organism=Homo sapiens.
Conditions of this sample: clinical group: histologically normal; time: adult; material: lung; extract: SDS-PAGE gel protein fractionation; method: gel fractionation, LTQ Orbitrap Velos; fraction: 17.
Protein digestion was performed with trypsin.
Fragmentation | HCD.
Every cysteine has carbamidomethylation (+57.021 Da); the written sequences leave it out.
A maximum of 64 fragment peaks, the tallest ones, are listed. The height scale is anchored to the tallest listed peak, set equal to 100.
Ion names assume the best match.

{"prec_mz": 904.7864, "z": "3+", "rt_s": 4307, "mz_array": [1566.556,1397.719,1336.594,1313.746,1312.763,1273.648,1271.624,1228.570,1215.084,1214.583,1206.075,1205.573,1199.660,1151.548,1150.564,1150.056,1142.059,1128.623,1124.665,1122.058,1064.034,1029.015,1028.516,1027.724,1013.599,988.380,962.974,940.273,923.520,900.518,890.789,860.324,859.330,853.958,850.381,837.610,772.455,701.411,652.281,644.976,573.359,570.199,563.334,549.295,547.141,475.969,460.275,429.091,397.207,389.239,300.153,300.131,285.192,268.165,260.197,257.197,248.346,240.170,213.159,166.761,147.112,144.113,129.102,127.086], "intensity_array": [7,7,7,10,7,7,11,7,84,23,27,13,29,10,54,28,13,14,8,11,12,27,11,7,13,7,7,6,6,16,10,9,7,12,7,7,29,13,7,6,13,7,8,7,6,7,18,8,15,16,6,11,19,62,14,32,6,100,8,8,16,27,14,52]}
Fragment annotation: 129.102 y(1)-18, 144.113 a(1), 147.112 y(1), 257.197 a(2), 260.197 y(2), 268.165 b(2)-17, 285.192 b(2), 300.153 int LEG, 389.239 y(3), 397.207 b(3)-17, 460.275 y(4), 573.359 y(5), 701.411 y(6), 772.455 y(7), 850.381 b(15)^2, 853.958 y(15)^2, 900.518 y(8), 1013.599 y(9), 1028.516 y(18)^2, 1064.034 y(19)^2, 1128.623 y(10), 1150.056 y(21)^2, 1150.564 y(21)^2 isotope, 1199.660 y(11), 1205.573 y(22)-18^2, 1206.075 y(22)-17^2, 1214.583 y(22)^2
Suggested sequence: [+43.0058]-KLEGDASDFHEQIADLQAQIAELK
Confidence: moderate, 80%
Other possibilities: K[+43.0058]LEGDASDFHEQIADLQAQIAELK, very weak, 20%
These differ only in where the modification sits.
Protein: Myosin-11 (MYH11, P35749); Observed mass: 2711.337 Da